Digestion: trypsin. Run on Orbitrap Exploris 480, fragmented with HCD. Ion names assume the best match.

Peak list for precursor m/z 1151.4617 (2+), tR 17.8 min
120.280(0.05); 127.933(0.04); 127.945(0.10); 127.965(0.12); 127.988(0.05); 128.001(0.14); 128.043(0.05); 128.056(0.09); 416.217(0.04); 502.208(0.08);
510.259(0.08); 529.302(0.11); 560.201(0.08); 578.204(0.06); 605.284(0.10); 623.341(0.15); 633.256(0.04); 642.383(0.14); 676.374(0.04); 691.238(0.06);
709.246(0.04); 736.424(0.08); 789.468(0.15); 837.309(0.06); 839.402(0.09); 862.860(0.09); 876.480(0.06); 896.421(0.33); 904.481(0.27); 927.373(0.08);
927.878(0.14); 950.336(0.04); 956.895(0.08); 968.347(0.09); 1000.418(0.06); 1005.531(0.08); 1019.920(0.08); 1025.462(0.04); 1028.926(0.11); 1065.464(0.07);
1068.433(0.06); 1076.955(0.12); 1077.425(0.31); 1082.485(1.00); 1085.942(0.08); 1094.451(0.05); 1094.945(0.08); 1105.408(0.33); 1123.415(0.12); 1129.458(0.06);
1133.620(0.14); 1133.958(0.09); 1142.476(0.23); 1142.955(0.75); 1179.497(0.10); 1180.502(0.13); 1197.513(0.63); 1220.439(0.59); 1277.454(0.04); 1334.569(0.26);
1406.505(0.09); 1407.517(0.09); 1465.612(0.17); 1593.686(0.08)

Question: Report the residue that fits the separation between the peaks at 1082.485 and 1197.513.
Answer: The peaks are 115.028 apart, matching aspartate (D) with residue mass 115.027.

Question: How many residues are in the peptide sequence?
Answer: Number of residues: 22.

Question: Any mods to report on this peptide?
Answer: No.

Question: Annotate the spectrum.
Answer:
560.201 → b7-H2O
578.204 → b7
605.284 → y5
691.238 → b8-H2O
709.246 → b8
837.309 → b9
839.402 → y7
862.860 → y15(2+)
896.421 → y8
927.373 → b18(2+)
927.878 → b18(2+) iso1
950.336 → b10-H2O
956.895 → y17(2+)
968.347 → b10
1000.418 → y18(2+)
1019.920 → b20(2+)
1025.462 → y9
1028.926 → y19(2+)
1065.464 → y10-NH3
1068.433 → b21-NH3(2+)
1082.485 → y10
1085.942 → y20-NH3(2+)
1094.451 → y20(2+)
1094.945 → y20(2+) iso1
1105.408 → b11
1142.955 → precursor-NH3(2+)
1179.497 → y11-H2O
1180.502 → y11-NH3
1197.513 → y11
1220.439 → b12
1277.454 → b13
1334.569 → y12
1406.505 → b14
1407.517 → b14 iso1
1465.612 → y13
1593.686 → y14

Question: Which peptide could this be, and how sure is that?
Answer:
* GGMGSGMMQMHDGEGPHRGQNM (prob. 0.99)